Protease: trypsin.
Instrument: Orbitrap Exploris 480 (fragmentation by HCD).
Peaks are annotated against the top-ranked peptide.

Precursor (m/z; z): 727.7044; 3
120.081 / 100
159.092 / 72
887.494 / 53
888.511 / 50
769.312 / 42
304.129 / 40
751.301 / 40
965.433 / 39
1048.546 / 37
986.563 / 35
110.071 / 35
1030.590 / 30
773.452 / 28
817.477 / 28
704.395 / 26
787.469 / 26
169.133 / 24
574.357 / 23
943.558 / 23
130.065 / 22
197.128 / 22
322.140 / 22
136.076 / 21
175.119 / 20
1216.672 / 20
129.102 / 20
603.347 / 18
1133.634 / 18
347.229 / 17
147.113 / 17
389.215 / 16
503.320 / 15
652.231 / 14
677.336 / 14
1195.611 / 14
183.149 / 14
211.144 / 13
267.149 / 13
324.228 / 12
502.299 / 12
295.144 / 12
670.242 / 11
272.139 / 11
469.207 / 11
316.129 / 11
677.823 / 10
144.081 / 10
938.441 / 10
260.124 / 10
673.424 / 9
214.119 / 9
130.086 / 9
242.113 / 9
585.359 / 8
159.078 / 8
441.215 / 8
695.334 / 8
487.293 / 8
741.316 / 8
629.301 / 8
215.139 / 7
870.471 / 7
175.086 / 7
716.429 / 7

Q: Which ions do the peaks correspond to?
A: 147.113: y1+ +K, 347.229: y3+ +SL, 503.320: y5+ +GV, 574.357: y6+ +A, 673.424: y7+ +V, 787.469: y8+ +N, 943.558: y10+ +GV, 1030.590: y11+ +S, 1216.672: y12+ +W, 670.242: b7+, 769.312: b8+ +V, 965.433: b10+ +PV, 129.102: y1-H2O+, 130.086: y1-NH3+, 215.139: y4-NH3++, 652.231: b7-H2O+, 751.301: b8-H2O+, 159.078: a2+, 741.316: a8+, 110.071: H immonium, 159.092: W immonium

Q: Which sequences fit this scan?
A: GEHGDSSVPVWSGVNVAGVSLK
ID confidence: confident, 99%

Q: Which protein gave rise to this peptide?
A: L-lactate dehydrogenase A chain (LDHA, P19858), residues 191 to 212 (not unique: other genes encoding it, 1).

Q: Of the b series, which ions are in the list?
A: b7, b8 and b10.

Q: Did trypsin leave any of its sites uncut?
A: None.